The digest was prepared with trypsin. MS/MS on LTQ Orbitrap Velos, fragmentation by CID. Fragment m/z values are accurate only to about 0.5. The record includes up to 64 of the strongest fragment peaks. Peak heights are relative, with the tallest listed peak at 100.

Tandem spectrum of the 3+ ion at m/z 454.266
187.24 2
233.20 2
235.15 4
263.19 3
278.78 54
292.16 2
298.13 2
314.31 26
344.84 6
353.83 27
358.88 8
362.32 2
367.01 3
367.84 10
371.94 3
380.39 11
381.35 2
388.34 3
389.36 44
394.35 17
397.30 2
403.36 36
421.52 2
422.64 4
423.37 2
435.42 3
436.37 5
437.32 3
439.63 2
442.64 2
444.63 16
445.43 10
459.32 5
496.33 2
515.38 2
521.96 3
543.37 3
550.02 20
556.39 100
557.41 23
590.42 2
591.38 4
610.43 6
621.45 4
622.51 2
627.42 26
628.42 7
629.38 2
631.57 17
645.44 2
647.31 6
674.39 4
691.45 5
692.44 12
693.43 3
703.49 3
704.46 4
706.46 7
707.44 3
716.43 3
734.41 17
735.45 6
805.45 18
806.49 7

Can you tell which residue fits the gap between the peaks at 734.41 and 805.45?
Gap 71.04: alanine (A), residue mass 71.04.

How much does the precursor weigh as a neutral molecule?
Multiplying (m/z − 1.00728) by 3 gives a neutral mass of 1359.776 Da.

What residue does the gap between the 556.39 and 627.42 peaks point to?
Between the peaks lies a gap of 71.03, matching alanine (A), for which the residue mass is 71.04.

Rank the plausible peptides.
VYKETIAPALQK
Estimated probability: 99%

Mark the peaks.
{"y5": 556.39, "y5++": 278.78, "b7++": 403.36, "y6": 627.42, "y6++": 314.31, "y5 M+1": 557.41, "y10++": 550.02, "b7": 805.45, "b6": 734.41, "y11++": 631.57, "b7-H2O++": 394.35, "b6++": 367.84, "y6 M+1": 628.42, "b7 M+1": 806.49, "b6 M+1": 735.45, "y4": 459.32, "b5": 621.45, "a2": 235.15, "y3": 388.34, "b2": 263.19}

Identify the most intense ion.
m/z 556.39 is y5: the last 5 residues (PALQK), charge 1+.

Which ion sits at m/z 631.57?
m/z 631.57 = y11++; the last 11 residues (YKETIAPALQK), charge 2+.

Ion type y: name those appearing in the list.
y3, y4, y5, y6, y10 and y11.

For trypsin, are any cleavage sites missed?
Missed sites: 1, after K3.